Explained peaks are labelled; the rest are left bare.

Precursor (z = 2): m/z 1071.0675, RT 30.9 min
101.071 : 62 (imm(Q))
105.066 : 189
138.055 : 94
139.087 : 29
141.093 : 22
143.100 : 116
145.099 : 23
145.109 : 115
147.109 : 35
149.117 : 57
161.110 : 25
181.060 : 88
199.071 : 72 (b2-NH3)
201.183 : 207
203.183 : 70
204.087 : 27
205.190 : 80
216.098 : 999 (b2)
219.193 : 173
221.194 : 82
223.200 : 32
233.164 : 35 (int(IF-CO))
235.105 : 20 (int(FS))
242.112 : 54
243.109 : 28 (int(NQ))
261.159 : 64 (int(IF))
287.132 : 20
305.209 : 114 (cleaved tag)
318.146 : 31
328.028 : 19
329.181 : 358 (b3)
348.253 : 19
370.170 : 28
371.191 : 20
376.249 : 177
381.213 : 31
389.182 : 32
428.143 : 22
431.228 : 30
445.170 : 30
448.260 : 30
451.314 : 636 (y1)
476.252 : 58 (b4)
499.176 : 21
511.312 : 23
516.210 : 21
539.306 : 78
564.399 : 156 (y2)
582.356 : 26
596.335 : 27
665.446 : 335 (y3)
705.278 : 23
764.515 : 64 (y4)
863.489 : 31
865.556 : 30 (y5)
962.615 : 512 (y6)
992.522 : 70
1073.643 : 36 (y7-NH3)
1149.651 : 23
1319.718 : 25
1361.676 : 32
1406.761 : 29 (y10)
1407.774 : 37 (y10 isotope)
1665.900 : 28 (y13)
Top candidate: SQIFSTASDNQPTVTIK[iTRAQ8plex]
ID confidence: very strong, 99%
Calculated monoisotopic mass: 2140.1319 Da
Cleavages seen: 10 of 16
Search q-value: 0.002
Stretches of unproven order: S1-Q2, S5-A7, S8-Q11

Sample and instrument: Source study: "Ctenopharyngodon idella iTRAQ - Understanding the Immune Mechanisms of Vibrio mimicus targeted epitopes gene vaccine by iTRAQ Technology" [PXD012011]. Species sampled: Ctenopharyngodon idella. Digestion: trypsin. The peptides were measured on Q Exactive.